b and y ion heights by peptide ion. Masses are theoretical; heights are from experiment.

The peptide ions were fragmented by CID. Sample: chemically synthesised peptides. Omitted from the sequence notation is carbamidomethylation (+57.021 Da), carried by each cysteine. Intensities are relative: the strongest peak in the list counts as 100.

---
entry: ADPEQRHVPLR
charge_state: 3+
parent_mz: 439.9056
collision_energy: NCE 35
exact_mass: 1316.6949
mz_array: [175.119,187.071,193.132,242.666,284.124,288.203,311.195,349.167,385.256,389.246,413.167,417.696,453.275,467.230,484.324,515.757,517.796,541.225,566.323,572.299,621.383,623.836,697.326,834.385,933.454]
intensity_array: [1,9,1,1,1,1,1,1,32,1,2,9,29,29,4,1,6,1,100,1,1,6,1,1,1]
ion: ["y1+","b2+","y3++","y4++","b3+","y2+","y5++","b6++","y3+","y6++","b4+","b7++","y7++","b8++","y4+","b9++","y8++","b5+","y9++","b10++","y5+","y10++","b6+","b7+","b8+"]

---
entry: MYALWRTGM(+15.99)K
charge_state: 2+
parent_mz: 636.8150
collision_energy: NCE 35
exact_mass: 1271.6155
mz_array: [294.148,295.111,351.170,366.148,397.703,411.210,452.217,454.245,479.232,489.763,490.245,563.762,571.295,608.318,665.312,794.398,821.413,907.482,922.460,978.519,979.482,1126.517,1141.582]
intensity_array: [4,36,5,86,2,1,24,14,10,88,88,5,34,74,11,100,28,45,11,62,37,22,8]
ion: ["y2+","b2+","y3+","b3+","y6++","b6++","y4+","y7++","b4+","y8++","b8++","b9++","y9++","y5+","b5+","y6+","b6+","y7+","b7+","y8+","b8+","b9+","y9+"]

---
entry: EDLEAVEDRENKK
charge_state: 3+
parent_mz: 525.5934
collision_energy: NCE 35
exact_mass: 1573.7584
mz_array: [147.113,195.129,245.077,275.208,337.701,358.161,389.251,395.214,459.736,487.203,509.270,518.293,544.788,558.241,609.310,657.309,665.852,674.394,714.834,723.365,786.352,789.421,901.379,918.464,1057.480,1186.522,1300.565]
intensity_array: [1,1,1,1,5,1,1,7,42,1,31,1,100,1,32,1,13,1,3,2,1,1,1,1,1,1,1]
ion: ["y1+","y3++","b2+","y2+","y5++","b3+","y3+","y6++","y7++","b4+","y8++","y4+","y9++","b5+","y10++","b6+","y11++","y5+","b12++","y12++","b7+","y6+","b8+","y7+","b9+","b10+","b11+"]

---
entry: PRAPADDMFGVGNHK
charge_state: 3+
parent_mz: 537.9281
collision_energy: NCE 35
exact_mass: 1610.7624
mz_array: [228.122,247.148,254.161,277.656,284.172,304.661,306.167,325.198,362.175,379.701,398.215,422.251,427.695,445.221,455.236,493.288,501.229,502.735,529.740,554.305,560.248,579.274,607.785,608.315,611.326,644.293,664.806,679.812,723.342,733.336,758.394,854.383,889.435,1001.451,1004.462,1058.472,1119.489,1157.541,1190.526]
intensity_array: [2,4,4,6,5,5,15,4,36,47,6,5,32,39,66,16,35,26,76,15,3,15,5,29,100,4,9,3,54,34,39,54,3,7,1,7,1,1,1]
ion: ["y4++","b5++","b2+","y5++","y2+","b6++","y6++","b3+","b7++","y7++","y3+","b4+","b8++","y8++","y4+","b5+","b9++","y9++","b10++","y5+","y10++","b11++","b12++","b6+","y6+","y12++","b13++","y13++","b7+","b14++","y7+","b8+","y8+","b9+","y9+","b10+","y10+","b11+","y11+"]